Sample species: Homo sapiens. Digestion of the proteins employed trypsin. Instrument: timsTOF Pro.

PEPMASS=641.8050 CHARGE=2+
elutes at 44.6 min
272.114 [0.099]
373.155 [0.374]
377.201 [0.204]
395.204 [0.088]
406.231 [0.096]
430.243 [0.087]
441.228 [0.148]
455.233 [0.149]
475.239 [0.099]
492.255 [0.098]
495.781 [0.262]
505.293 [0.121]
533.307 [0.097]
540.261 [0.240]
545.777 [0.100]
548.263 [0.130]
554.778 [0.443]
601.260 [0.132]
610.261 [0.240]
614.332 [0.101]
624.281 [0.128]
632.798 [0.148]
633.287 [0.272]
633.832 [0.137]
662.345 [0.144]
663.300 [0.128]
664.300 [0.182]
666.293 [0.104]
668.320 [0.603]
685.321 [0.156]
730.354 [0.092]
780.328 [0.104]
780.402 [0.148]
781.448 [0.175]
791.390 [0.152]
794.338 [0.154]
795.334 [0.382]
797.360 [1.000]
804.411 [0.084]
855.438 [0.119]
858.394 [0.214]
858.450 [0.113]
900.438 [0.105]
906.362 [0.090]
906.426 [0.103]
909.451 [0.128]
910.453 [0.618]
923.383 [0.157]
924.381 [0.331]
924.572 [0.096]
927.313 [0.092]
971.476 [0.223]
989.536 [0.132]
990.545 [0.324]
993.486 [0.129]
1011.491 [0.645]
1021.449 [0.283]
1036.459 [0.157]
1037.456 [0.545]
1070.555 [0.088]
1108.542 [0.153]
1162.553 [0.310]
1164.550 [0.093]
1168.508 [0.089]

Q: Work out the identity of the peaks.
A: 377.20 [y3 +AMR], 540.26 [y4 +Y], 668.32 [y5 +Q], 797.36 [y6 +E], 910.45 [y7 +L], 1011.49 [y8 +T], 1108.54 [y9 +P], 554.78 [y9^2], 373.16 [b3 +C[Propionamide]PT], 780.33 [y6-NH3], 993.49 [y8-H2O], 545.78 [y9-H2O^2], 632.80 [precursor-H2O^2], 633.29 [precursor-NH3^2]

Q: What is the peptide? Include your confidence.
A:
  C[Propionamide]PTLEQYAMR (99%)
Likely also present: LMIEMDGTENK [z=2] - 663.30 [y6], 794.34 [y7], 923.38 [y8], 1036.46 [y9]